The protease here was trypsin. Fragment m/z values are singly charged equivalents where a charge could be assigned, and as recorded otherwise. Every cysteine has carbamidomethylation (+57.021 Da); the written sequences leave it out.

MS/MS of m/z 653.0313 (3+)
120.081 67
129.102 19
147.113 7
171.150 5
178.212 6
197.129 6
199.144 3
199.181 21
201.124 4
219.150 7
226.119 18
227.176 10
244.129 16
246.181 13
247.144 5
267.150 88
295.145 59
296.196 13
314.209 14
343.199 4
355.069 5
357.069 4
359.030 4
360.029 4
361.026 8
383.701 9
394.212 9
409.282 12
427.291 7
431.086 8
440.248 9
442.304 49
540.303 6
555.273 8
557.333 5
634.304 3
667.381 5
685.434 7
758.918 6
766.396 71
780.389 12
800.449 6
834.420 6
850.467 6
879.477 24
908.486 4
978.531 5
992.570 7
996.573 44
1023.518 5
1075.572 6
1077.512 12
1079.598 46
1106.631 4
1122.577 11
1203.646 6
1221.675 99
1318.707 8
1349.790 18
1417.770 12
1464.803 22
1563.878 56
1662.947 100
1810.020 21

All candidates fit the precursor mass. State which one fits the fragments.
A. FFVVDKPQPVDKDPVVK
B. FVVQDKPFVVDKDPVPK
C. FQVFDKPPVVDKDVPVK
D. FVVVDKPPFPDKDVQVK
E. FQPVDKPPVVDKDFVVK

A, i.e. FFVVDKPQPVDKDPVVK. A count of matched b and y ions gives 15 for A, 4 for B, 7 for C, 5 for D and 4 for E.

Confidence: 99%
Peak assignments: 120.081: imm. F; 129.102: y1-H2O; 147.113: y1; 171.150: internal VV-CO; 197.129: internal PV; 199.144: internal VV; 219.150: internal FV-CO; 226.119: internal PQ; 244.129: internal DK; 246.181: y2; 247.144: internal FV; 267.150: a2; 295.145: b2; 296.196: internal PVV; 343.199: internal VDK; 394.212: b3; 440.248: internal VDKP; 442.304: y4; 540.303: y5-NH3; 557.333: y5; 685.434: y6; 800.449: y7; 996.573: y9; 1106.631: y10-H2O; 1221.675: y11; 1349.790: y12; 1464.803: y13; 1563.878: y14; 1662.947: y15; 1810.020: y16